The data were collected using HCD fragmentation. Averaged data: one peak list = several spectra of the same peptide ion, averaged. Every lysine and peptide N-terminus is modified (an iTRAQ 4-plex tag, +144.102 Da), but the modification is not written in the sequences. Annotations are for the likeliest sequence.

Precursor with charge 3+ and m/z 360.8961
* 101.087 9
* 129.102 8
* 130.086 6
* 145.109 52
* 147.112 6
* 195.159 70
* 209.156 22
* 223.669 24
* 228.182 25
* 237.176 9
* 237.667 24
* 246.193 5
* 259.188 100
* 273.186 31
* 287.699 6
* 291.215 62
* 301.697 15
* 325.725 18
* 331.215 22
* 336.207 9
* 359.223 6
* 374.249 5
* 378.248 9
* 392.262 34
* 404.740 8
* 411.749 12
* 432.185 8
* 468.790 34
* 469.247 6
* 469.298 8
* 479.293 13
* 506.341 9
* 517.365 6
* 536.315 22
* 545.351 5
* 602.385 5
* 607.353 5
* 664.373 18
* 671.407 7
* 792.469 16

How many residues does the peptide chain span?
It has 7 residues.

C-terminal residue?
Lysine (K).

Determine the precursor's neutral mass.
Result 1079.666 Da; calc: (m/z − 1.00728) × 3.

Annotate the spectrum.
145.109,intact tag
209.156,b1^2
237.667,b2^2
273.186,b3^2
291.215,y1
301.697,b4^2
336.207,b5-18^2
374.249,y2-18
392.262,y2
479.293,y3
517.365,a3
536.315,y4
602.385,b4
607.353,y5
664.373,y6
671.407,b5-18

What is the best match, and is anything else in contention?
KGAGSTK
Confidence: 0.99